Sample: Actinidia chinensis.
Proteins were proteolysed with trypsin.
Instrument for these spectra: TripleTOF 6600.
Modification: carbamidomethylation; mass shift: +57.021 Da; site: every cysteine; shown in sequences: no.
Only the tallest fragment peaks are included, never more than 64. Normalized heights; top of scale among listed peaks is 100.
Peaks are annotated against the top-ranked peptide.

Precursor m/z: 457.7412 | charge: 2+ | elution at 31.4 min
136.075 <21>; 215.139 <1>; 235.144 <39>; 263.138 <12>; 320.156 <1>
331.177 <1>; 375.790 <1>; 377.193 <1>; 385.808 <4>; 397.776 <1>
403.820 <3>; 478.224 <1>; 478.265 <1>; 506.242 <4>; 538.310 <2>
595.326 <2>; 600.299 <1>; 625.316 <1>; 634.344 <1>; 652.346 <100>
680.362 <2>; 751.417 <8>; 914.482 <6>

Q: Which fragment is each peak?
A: 538.310: y4; 595.326: y5; 652.346: y6; 751.417: y7; 263.138: b2; 320.156: b3; 235.144: a2; 914.482: precursor; 136.075: imm Y

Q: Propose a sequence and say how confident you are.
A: YVGGPFFK (99%)

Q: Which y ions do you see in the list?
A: y4, y5, y6 and y7.

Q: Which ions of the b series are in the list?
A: b2 and b3.

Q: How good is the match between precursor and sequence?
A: Against the calculated m/z of 457.7422, the error is -2.1 ppm.